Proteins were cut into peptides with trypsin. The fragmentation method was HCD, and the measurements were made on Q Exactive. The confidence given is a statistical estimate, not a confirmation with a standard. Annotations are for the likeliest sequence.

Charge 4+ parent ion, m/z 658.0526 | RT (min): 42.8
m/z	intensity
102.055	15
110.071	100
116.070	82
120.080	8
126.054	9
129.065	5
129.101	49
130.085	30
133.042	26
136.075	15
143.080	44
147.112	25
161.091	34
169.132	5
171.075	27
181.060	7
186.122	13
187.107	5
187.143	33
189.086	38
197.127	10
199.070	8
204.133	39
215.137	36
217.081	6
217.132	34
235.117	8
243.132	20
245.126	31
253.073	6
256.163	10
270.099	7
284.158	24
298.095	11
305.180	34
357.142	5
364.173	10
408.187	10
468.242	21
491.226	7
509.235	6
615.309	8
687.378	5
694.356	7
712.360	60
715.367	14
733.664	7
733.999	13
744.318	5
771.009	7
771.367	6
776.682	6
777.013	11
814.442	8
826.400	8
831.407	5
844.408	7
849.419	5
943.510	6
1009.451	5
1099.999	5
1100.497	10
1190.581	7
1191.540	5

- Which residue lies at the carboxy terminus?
  It is lysine (K).

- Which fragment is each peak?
  102.055 is immonium E; 110.071 is immonium H; 120.080 is immonium F; 129.101 is y1-H2O; 130.085 is y1-NH3; 133.042 is immonium C(cam); 136.075 is immonium Y; 147.112 is y1; 161.091 is a2; 171.075 is b2-H2O; 186.122 is y2-H2O; 187.107 is y2-NH3; 187.143 is internal TI-CO; 189.086 is b2; 197.127 is internal TI-H2O; 199.070 is internal ES-H2O; 204.133 is y2; 215.137 is internal TI; 217.081 is internal ES; 217.132 is internal PF-CO; 235.117 is internal HP; 243.132 is internal IE; 245.126 is internal PF; 270.099 is internal C(cam)H-CO; 284.158 is b3-H2O; 298.095 is internal C(cam)H; 305.180 is y3; 408.187 is internal PFY; 468.242 is y4; 509.235 is internal PFYT; 615.309 is y5; 694.356 is y6-H2O; 712.360 is y6; 733.664 is y19+++; 733.999 is y19+++ isotope; 776.682 is y20+++; 777.013 is y20+++ isotope; 831.407 is y7-H2O; 849.419 is y7; 1009.451 is y8; 1099.999 is y19++; 1100.497 is y19++ isotope

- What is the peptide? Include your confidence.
  #1 STIESGTIRAEVC(cam)SEC(cam)HPFYTGK - very high, 99%

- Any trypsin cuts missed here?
  It contains 1, located after R9.

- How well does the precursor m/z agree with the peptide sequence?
  Computed m/z 658.0560, giving -5.1 ppm error.

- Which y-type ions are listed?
  y1, y2, y3, y4, y5, y6, y7, y8, y19 and y20.

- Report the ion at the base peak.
  What appears at m/z 110.071 is immonium H, namely the immonium ion of histidine.